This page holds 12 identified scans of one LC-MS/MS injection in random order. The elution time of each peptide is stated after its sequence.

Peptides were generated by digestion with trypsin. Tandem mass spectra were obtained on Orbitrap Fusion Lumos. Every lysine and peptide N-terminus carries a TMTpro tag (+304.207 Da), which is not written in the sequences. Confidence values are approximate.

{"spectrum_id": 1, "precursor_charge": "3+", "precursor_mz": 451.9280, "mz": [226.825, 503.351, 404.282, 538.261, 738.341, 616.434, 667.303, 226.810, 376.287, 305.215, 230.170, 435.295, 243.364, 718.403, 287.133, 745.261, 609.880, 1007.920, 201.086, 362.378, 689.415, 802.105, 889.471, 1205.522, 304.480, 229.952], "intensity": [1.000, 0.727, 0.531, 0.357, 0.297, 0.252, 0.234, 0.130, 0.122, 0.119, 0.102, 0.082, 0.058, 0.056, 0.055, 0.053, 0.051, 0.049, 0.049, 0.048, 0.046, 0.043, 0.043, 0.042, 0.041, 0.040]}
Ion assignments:
  538.261 y4
  667.303 y5 +E
  738.341 y6 +A
  404.282 b1 +V
  503.351 b2 +V
  616.434 b3 +I
  287.133 y2-NH3
  376.287 a1
  201.086 AE internal
  305.215 intact tag
Putative peptide: VVIAESFER
ID confidence: near certain
Eluted at 67.5 min

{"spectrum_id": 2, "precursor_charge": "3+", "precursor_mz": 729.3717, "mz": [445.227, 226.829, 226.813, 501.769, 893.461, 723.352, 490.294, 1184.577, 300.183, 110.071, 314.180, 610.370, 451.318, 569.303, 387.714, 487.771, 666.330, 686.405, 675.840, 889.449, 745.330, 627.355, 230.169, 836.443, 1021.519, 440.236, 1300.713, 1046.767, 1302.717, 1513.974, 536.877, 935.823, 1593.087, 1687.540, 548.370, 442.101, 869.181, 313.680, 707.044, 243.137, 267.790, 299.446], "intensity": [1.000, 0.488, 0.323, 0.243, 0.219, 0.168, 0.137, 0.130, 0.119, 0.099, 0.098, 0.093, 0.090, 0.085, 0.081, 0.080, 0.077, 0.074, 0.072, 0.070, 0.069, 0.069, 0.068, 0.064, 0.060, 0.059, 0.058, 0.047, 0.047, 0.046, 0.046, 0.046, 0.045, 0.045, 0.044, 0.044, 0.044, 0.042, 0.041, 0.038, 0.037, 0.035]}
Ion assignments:
  440.236 y4
  666.330 y6 +PE
  723.352 y7 +G
  836.443 y8 +I
  893.461 y9 +G
  1021.519 y10 +Q
  1184.577 y11 +Y
  490.294 b2 +GQ
  627.355 b3 +H
  314.180 b3++
  387.714 b4++ +F
  889.449 b5 +D
  445.227 b5++
  501.769 b6++ +I
  675.840 b9++ +YQG
  110.071 immonium H
Putative peptide: GQHFDIYQGIGPEAGHR
ID confidence: near certain
Eluted at 55.5 min

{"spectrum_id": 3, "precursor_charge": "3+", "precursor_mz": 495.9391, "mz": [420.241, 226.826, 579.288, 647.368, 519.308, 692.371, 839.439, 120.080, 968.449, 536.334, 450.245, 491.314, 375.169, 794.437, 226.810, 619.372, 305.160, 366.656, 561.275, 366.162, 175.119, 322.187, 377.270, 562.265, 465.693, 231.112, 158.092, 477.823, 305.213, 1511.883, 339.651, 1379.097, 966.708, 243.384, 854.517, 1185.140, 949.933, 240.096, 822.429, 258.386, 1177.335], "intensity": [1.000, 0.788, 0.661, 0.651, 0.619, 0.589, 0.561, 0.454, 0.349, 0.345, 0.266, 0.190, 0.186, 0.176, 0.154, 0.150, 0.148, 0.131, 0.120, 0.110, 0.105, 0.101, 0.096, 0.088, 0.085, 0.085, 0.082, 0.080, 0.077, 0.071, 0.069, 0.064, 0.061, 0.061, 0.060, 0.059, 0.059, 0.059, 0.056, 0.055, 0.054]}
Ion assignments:
  175.119 y1 +R
  322.187 y2 +F
  450.245 y3 +Q
  579.288 y4 +E
  692.371 y5 +I
  839.439 y6 +F
  420.241 b1 +D
  519.308 b2 +V
  647.368 b3 +Q
  794.437 b4 +F
  158.092 y1-NH3
  305.160 y2-NH3
  561.275 y4-H2O
  562.265 y4-NH3
  491.314 a2
  619.372 a3
  120.080 immonium F
  305.213 intact tag
Putative peptide: DVQFIEQFR
ID confidence: near certain
Eluted at 75.1 min

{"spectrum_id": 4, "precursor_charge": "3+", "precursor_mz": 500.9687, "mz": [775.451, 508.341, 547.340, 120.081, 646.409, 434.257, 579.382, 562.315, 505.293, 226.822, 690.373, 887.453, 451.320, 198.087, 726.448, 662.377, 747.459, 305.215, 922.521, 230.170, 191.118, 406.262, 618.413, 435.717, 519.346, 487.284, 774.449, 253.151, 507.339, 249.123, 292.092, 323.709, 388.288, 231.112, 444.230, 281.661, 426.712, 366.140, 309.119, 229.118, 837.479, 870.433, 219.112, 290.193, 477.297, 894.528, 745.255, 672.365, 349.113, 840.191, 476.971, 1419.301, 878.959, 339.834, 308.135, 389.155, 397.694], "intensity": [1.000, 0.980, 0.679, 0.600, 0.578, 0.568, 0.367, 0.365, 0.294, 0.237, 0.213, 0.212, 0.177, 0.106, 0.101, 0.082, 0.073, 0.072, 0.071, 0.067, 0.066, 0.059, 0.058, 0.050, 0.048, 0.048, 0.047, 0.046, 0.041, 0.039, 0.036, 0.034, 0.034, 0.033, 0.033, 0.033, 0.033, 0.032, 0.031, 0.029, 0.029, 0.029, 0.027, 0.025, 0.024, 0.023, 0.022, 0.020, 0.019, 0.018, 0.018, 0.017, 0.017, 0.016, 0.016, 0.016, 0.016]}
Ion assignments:
  451.320 y1 +K
  508.341 y2 +G
  579.382 y3 +A
  290.193 y3++
  726.448 y4 +F
  434.257 b1 +E
  547.340 b2 +L
  646.409 b3 +V
  775.451 b4 +E
  922.521 b5 +F
  837.479 y5-H2O
  406.262 a1
  519.346 a2
  618.413 a3
  747.459 a4
  894.528 a5
  191.118 FA-CO internal
  219.112 FA internal
  229.118 VE internal
  120.081 immonium F
  305.215 intact tag
Putative peptide: ELVEFAGK
ID confidence: near certain
Eluted at 70.6 min

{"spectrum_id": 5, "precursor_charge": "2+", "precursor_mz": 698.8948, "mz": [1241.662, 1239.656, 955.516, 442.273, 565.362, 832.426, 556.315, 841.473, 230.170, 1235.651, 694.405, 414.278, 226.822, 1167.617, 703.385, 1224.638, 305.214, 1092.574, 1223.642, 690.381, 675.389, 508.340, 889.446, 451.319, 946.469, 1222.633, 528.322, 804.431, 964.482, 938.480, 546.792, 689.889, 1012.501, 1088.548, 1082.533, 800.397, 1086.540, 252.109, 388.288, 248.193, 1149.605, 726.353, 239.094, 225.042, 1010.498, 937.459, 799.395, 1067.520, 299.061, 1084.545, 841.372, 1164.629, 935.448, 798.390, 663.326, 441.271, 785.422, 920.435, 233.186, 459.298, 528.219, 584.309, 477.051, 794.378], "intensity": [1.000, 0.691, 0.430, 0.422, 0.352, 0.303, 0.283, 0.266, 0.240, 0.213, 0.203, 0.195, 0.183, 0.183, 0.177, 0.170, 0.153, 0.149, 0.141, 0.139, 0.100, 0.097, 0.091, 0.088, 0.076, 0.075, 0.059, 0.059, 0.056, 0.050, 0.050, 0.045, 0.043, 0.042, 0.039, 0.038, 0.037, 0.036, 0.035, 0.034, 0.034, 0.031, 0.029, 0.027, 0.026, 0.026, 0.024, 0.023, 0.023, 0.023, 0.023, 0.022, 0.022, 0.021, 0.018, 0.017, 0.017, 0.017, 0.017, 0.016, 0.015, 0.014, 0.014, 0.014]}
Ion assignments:
  451.319 y1 +K
  508.340 y2 +G
  565.362 y3 +G
  694.405 y4 +E
  841.473 y5 +F
  955.516 y6 +N
  442.273 b1 +H
  556.315 b2 +N
  703.385 b3 +F
  832.426 b4 +E
  889.446 b5 +G
  946.469 b6 +G
  938.480 y6-NH3
  414.278 a1
  528.322 a2
  675.389 a3
  804.431 a4
  689.889 p-H2O++
  690.381 p-NH3++
  305.214 intact tag
Putative peptide: HNFEGGK
ID confidence: near certain
Eluted at 36.4 min

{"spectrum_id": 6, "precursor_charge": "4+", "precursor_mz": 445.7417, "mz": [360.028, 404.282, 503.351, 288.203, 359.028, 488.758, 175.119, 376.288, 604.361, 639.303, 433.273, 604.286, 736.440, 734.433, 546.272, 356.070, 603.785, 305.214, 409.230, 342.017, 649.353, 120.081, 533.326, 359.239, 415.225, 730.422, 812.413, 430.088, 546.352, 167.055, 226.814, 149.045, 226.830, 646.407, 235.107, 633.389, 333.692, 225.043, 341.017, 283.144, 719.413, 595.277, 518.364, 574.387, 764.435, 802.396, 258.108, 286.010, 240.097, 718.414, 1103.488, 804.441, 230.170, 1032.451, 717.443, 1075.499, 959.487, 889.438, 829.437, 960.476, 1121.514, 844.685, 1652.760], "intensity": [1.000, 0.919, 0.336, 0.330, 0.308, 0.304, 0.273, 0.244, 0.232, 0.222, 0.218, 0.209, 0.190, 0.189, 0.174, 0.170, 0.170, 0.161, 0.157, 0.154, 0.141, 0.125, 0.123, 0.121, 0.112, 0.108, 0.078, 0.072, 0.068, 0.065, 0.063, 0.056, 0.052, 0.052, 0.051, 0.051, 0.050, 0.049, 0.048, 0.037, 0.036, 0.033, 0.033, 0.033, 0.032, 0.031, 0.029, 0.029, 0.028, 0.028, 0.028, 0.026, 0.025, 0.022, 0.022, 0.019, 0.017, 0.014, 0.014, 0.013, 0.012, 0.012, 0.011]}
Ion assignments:
  175.119 y1 +R
  409.230 y3 +PH
  333.692 y5++ +TR
  829.437 y6 +Y
  415.225 y6++
  488.758 y7++ +F
  546.272 y8++ +D
  603.785 y9++ +D
  639.303 y10++ +A
  404.282 b1 +V
  503.351 b2 +V
  574.387 b3 +A
  804.441 b5 +DD
  649.353 y5-NH3
  812.413 y6-NH3
  959.487 y7-NH3
  595.277 y9-NH3++
  376.288 a1
  120.081 immonium F
  305.214 intact tag
  604.286 y9++ isotope
Putative peptide: VVADDFYTRPHR
ID confidence: near certain
Eluted at 50.5 min

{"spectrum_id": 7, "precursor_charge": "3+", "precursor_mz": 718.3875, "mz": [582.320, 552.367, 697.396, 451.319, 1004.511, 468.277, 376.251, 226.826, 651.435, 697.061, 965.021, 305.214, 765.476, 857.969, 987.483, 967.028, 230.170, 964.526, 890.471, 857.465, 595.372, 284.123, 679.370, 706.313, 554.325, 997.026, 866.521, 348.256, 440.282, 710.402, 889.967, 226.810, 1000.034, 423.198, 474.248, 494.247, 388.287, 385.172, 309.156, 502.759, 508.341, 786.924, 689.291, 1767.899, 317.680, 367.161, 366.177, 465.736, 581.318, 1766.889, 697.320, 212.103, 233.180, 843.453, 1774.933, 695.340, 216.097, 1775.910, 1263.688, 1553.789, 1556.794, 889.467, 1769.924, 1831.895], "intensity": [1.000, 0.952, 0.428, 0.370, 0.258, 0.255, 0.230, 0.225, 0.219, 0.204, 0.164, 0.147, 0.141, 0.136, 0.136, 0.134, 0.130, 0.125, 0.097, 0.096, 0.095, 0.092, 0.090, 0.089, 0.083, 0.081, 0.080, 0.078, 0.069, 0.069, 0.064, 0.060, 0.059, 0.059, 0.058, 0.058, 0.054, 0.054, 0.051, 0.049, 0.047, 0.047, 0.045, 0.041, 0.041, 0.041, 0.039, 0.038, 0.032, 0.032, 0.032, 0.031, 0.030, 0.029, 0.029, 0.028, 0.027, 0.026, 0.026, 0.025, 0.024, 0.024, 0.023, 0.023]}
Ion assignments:
  451.319 y1 +K
  552.367 y2 +T
  651.435 y3 +V
  765.476 y4 +N
  866.521 y5 +T
  1263.688 y10
  468.277 b1 +Y
  582.320 b2 +N
  679.370 b3 +P
  890.471 b5 +PN
  1004.511 b7 +GG
  964.526 y6-NH3
  987.483 b7-NH3
  440.282 a1
  554.325 a2
  212.103 NP internal
  216.097 TN internal
  284.123 PAD internal
  309.156 NPP internal
  366.177 PPNG internal
  385.172 PADT internal
  423.198 NPPN internal
  305.214 intact tag
Putative peptide: YNPPNGGPADTNVTK
ID confidence: near certain
Eluted at 50.4 min

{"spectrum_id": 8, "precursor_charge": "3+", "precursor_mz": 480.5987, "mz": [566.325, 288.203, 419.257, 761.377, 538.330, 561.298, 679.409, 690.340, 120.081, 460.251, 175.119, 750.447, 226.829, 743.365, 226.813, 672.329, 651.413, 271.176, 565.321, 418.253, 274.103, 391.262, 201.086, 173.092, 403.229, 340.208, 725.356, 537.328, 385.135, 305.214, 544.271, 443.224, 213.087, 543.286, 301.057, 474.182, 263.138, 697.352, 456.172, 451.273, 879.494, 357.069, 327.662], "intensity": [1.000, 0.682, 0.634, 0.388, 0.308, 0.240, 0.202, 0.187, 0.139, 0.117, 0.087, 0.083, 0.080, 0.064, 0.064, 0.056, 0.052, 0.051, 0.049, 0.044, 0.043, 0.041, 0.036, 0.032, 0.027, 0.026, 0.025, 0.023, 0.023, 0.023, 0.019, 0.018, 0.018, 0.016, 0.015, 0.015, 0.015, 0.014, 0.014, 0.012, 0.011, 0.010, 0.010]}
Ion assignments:
  175.119 y1 +R
  288.203 y2 +I
  403.229 y3 +D
  460.251 y4 +G
  561.298 y5 +T
  690.340 y6 +E
  761.377 y7 +A
  419.257 b1 +N
  566.325 b2 +F
  679.409 b3 +L
  750.447 b4 +A
  879.494 b5 +E
  271.176 y2-NH3
  443.224 y4-NH3
  543.286 y5-H2O
  544.271 y5-NH3
  672.329 y6-H2O
  743.365 y7-H2O
  391.262 a1
  538.330 a2
  651.413 a3
  173.092 AE-CO internal
  201.086 AE internal
  274.103 TGD internal
  120.081 immonium F
  305.214 intact tag
Putative peptide: NFLAETGDIR
ID confidence: near certain
Eluted at 66.2 min

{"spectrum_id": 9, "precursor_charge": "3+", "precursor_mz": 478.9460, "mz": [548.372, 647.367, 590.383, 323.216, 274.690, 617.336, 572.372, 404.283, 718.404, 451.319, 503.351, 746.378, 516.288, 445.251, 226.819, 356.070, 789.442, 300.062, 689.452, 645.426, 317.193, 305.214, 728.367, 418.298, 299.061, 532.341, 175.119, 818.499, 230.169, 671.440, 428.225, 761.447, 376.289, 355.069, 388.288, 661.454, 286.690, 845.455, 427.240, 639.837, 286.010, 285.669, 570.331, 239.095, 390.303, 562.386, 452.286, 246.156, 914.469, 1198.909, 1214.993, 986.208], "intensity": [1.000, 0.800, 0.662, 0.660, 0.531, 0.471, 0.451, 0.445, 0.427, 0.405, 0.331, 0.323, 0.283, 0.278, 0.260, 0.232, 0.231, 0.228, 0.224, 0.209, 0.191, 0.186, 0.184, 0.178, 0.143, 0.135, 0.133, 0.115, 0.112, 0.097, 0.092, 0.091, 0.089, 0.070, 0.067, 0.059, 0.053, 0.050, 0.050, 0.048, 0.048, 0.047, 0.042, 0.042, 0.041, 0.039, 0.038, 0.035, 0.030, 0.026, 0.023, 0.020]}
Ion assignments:
  175.119 y1 +R
  246.156 y2 +A
  317.193 y3 +A
  445.251 y4 +Q
  516.288 y5 +A
  617.336 y6 +T
  746.378 y7 +E
  845.455 y8 +V
  404.283 b1 +V
  503.351 b2 +V
  590.383 b3 +S
  689.452 b4 +V
  818.499 b5 +E
  427.240 y4-H2O
  428.225 y4-NH3
  728.367 y7-H2O
  914.469 y9-H2O
  572.372 b3-H2O
  671.440 b4-H2O
  376.289 a1
  562.386 a3
  661.454 a4
  305.214 intact tag
Putative peptide: VVSVETAQAAR
ID confidence: near certain
Another precursor seems to contribute: INDAAPPK, 3+, precursor 478.62. Ions: y1 451.319, b2 532.341, y2 548.372, y3 645.426, b3 647.367, b4 718.404, b5 789.442
Eluted at 48.8 min

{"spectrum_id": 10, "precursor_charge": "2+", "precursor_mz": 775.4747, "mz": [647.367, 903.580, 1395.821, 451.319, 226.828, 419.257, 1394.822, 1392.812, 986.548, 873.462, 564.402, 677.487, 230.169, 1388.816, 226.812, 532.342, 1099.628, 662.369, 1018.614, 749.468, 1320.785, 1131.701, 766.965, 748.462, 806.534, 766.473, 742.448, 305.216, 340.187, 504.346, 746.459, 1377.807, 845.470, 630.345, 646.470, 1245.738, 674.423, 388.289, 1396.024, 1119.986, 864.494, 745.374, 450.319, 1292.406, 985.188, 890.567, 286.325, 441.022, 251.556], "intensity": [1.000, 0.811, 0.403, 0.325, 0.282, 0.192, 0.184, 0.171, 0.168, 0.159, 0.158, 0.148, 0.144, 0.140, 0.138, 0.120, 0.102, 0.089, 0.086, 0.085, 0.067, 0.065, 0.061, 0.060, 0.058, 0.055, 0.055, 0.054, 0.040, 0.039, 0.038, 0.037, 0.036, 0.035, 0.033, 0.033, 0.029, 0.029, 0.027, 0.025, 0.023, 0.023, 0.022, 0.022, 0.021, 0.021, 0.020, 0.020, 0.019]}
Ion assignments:
  451.319 y1 +K
  564.402 y2 +L
  677.487 y3 +L
  806.534 y4 +E
  903.580 y5 +P
  1018.614 y6 +D
  1131.701 y7 +L
  419.257 b1 +N
  532.342 b2 +L
  647.367 b3 +D
  873.462 b5 +PE
  986.548 b6 +L
  1099.628 b7 +L
  630.345 b3-NH3
  504.346 a2
  845.470 a5
  766.473 p-H2O++
  766.965 p-NH3++
  340.187 PEL internal
  305.216 intact tag
Putative peptide: NLDPELLK
ID confidence: near certain
Eluted at 71.6 min

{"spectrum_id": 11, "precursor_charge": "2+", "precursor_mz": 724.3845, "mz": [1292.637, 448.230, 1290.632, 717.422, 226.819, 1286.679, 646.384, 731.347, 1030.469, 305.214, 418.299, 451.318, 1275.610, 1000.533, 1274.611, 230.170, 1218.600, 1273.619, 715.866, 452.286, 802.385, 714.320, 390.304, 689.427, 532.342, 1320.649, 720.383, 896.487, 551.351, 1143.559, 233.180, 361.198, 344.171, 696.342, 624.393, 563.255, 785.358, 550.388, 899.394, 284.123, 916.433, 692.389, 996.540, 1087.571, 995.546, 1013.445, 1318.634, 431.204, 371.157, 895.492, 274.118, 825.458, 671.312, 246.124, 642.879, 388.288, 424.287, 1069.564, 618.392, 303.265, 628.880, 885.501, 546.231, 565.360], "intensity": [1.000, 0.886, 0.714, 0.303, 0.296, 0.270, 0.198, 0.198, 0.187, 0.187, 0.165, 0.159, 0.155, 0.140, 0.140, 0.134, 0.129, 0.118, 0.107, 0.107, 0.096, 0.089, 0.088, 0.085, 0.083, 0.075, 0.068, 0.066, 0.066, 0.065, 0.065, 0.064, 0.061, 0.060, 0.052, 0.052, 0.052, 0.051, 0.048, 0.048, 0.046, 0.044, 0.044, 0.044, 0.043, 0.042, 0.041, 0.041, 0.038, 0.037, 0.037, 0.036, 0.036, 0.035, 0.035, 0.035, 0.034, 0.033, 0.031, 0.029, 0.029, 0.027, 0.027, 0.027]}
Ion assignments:
  361.198 y2 +WR
  448.230 y3 +S
  563.255 y4 +D
  731.347 y6 +PA
  802.385 y7 +A
  916.433 y8 +N
  1030.469 y9 +N
  418.299 b1 +L
  532.342 b2 +N
  646.384 b3 +N
  717.422 b4 +A
  1000.533 b7 +PAD
  1087.571 b8 +S
  344.171 y2-NH3
  431.204 y3-NH3
  546.231 y4-NH3
  714.320 y6-NH3
  785.358 y7-NH3
  899.394 y8-NH3
  1013.445 y9-NH3
  1069.564 b8-H2O
  390.304 a1
  618.392 a3
  689.427 a4
  715.866 p-NH3++
  284.123 PAD internal
  371.157 PADS internal
  305.214 intact tag
Putative peptide: LNNAPADSWR
ID confidence: near certain
Eluted at 53.3 min

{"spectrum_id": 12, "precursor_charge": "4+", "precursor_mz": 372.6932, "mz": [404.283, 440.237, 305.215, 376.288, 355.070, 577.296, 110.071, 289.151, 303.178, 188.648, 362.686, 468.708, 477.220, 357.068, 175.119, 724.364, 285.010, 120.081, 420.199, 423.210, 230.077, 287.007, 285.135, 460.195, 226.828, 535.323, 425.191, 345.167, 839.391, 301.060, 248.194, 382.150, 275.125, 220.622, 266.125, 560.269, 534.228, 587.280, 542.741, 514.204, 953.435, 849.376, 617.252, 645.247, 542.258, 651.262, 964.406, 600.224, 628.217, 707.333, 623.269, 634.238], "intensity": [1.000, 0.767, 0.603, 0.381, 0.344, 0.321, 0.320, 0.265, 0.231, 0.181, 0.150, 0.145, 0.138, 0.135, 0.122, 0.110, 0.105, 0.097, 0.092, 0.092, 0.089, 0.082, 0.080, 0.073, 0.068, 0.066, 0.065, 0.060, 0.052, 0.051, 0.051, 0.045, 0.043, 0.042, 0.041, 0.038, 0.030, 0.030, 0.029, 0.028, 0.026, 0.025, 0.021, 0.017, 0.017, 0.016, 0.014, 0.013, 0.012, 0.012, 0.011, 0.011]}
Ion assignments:
  175.119 y1 +R
  303.178 y2 +Q
  440.237 y3 +H
  220.622 y3++
  577.296 y4 +H
  289.151 y4++
  724.364 y5 +F
  362.686 y5++
  839.391 y6 +D
  420.199 y6++
  953.435 y7 +N
  477.220 y7++
  542.741 y8++ +M
  404.283 b1 +V
  535.323 b2 +M
  423.210 y3-NH3
  560.269 y4-NH3
  707.333 y5-NH3
  468.708 y7-NH3++
  534.228 y8-NH3++
  376.288 a1
  230.077 ND internal
  266.125 HQ internal
  275.125 HH internal
  285.135 FH internal
  514.204 NDFH internal
  110.071 immonium H
  120.081 immonium F
  305.215 intact tag
Putative peptide: VMNDFHHQR
ID confidence: near certain
Eluted at 37.5 min